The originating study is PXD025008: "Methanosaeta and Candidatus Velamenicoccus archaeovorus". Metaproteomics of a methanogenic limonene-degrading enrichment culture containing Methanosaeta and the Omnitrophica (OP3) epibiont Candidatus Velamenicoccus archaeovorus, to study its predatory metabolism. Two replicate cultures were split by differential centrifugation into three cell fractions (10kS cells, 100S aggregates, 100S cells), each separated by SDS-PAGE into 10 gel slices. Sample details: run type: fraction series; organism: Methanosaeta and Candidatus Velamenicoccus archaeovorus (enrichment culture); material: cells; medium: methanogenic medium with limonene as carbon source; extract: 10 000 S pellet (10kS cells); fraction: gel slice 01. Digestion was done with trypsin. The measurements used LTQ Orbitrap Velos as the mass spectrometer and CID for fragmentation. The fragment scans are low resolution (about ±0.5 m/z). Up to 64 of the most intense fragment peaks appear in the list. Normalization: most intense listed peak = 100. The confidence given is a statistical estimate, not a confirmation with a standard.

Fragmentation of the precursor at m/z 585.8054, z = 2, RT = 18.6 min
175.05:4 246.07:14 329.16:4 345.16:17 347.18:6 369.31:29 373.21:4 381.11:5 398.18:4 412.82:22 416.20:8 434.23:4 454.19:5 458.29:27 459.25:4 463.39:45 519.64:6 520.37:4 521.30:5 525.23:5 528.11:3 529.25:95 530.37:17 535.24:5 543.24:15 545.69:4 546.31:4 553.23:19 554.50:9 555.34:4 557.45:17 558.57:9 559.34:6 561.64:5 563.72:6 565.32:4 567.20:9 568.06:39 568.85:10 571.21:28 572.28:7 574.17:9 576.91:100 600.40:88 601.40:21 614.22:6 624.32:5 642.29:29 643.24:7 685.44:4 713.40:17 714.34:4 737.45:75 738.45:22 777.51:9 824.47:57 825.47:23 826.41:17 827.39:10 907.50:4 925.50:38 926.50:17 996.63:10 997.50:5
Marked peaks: y1 175.05 | y3 345.16 | y4 458.29 | y5 529.25 | y6 600.40 | y7 737.45 | y7++ 369.31 | y8 824.47 | y8++ 412.82 | y9 925.50 | y11++ 557.45 | b4 347.18 | b5 434.23 | b6 571.21 | b7 642.29 | b8 713.40 | b9 826.41 | b11 996.63 | b4-H2O 329.16 | b5-H2O 416.20 | b6-H2O 553.23 | b7-H2O 624.32 | a6 543.24 | a7 614.22 | b3 or y2 246.07 | y9++ or b10++ 463.39 | precursor-H2O++ 576.91 | y4 isotope 459.25 | y5 isotope 530.37 | b6 isotope 572.28 | y6 isotope 601.40 | b7 isotope 643.24 | b8 isotope 714.34 | y7 isotope 738.45 | y8 isotope 825.47 | b9 isotope 827.39 | y9 isotope 926.50 | b11 isotope 997.50
Interpretation: GGMTSHAALVAR
Reliability: almost certain, 99%
Calculated monoisotopic mass: 1169.5975 Da
Explained intensity: 84%
Precursor neutral mass: 1169.596 Da
Residues the ladder does not order: G2-M3, V10-A11